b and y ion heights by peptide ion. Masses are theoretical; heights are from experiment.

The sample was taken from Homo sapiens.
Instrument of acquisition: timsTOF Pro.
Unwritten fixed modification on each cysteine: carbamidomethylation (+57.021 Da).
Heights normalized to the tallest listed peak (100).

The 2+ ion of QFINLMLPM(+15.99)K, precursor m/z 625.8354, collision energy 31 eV
276.134 100 b(2)
294.148 80 y(2)
389.218 74 b(3)
391.201 56 y(3)
503.261 74 b(4)
504.285 81 y(4)
616.345 47 b(5)
635.326 80 y(5)
747.386 46 b(6)
748.410 96 y(6)
862.453 68 y(7)
975.537 38 y(8)

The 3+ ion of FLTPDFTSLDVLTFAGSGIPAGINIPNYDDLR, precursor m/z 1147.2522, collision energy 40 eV
362.207 12 b(3)
446.712 100 y(7)^2+
721.356 39 b(6)
729.373 55 y(13)^2+
814.426 52 y(15)^2+
892.416 16 y(7)
921.971 15 y(18)^2+
1005.500 68 y(8)
1119.543 17 y(9)
1137.546 61 b(10)
1232.627 32 y(10)
1266.161 37 y(24)^2+
1457.738 39 y(13)
1627.844 40 y(15)

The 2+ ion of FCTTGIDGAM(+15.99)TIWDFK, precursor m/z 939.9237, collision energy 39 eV
308.106 100 b(2)
409.154 55 b(3)
409.208 39 y(3)
510.202 37 b(4)
567.223 57 b(5)
595.287 61 y(4)
680.307 32 b(6)
708.372 73 y(5)
795.334 24 b(7)
809.419 60 y(6)
852.356 34 b(8)
923.393 13 b(9)
956.455 40 y(7)
1084.513 38 y(9)
1171.476 79 b(11)
1199.540 60 y(10)
1284.560 47 b(12)
1369.646 22 y(12)
1470.639 35 b(13)

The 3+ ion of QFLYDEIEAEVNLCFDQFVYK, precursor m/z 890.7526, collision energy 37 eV
556.313 50 y(4)
610.294 100 y(9)^2+
684.372 45 y(5)
796.351 99 b(6)
799.398 39 y(6)
909.435 66 b(7)
946.467 46 y(7)
1106.498 37 y(8)
1109.515 79 b(9)
1219.582 40 y(9)
1451.669 35 b(12)

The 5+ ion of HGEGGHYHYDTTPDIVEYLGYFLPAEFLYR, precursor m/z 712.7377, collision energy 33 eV
448.237 100 y(7)^2+
784.313 70 b(14)^2+
798.414 57 y(6)
895.467 54 y(7)
954.911 57 b(17)^2+
1155.620 59 y(9)

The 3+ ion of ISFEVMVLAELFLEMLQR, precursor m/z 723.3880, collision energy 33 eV
416.262 43 y(3)
477.234 55 b(4)
547.302 29 y(4)
576.303 57 b(5)
676.345 38 y(5)
707.343 22 b(6)
789.429 36 y(6)
806.412 54 b(7)
919.496 38 b(8)
936.497 100 y(7)
990.533 34 b(9)
1049.581 33 y(8)
1119.575 40 b(10)
1178.624 22 y(9)
1232.660 5 b(11)
1362.745 28 y(11)

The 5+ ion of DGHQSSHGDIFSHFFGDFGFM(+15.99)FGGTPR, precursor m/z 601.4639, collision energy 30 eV
430.241 44 y(4)
461.176 100 b(9)^2+
487.262 54 y(5)
634.331 52 y(6)
749.296 79 b(7)
850.366 51 b(15)^2+
936.390 54 b(17)^2+
1038.435 44 b(19)^2+
1268.529 26 b(12)

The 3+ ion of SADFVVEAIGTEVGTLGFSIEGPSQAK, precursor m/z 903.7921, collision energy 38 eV
274.103 72 b(3)
421.172 41 b(4)
433.241 22 y(4)
520.240 82 b(5)
530.293 46 y(5)
532.275 31 y(10)^2+
587.315 100 y(6)
617.327 84 y(12)^2+
619.309 69 b(6)
667.851 58 y(13)^2+
716.357 37 y(7)
745.896 51 y(15)^2+
748.351 77 b(7)
819.388 43 b(8)
829.441 26 y(8)
889.452 49 y(18)^2+
916.473 48 y(9)
932.472 38 b(9)
945.994 39 y(19)^2+
981.513 45 y(20)^2+
1063.542 64 y(10)
1090.542 42 b(11)
1120.563 13 y(11)

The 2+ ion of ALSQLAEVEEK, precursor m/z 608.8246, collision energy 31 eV
272.160 24 b(3)
276.155 34 y(2)
400.219 33 b(4)
405.198 18 y(3)
504.266 41 y(4)
513.303 28 b(5)
584.340 29 b(6)
633.309 22 y(5)
704.346 95 y(6)
713.383 23 b(7)
817.430 100 y(7)
945.489 46 y(8)
1032.521 76 y(9)
1070.536 17 b(10)

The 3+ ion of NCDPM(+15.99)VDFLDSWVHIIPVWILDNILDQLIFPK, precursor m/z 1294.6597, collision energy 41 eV
244.166 100 y(2)
390.108 34 b(3)
391.234 70 y(3)
504.318 47 y(4)
979.942 60 b(16)^2+
1284.127 89 b(21)^2+
1398.662 42 b(23)^2+

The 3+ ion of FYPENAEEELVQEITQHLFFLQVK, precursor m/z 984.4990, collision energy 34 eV
311.139 73 b(2)
374.240 43 y(3)
630.859 70 y(10)^2+
722.314 67 b(6)
815.951 100 y(13)^2+
986.549 36 y(16)^2+
1031.604 36 y(8)
1151.110 42 y(19)^2+
1208.131 38 y(20)^2+
1321.179 64 y(22)^2+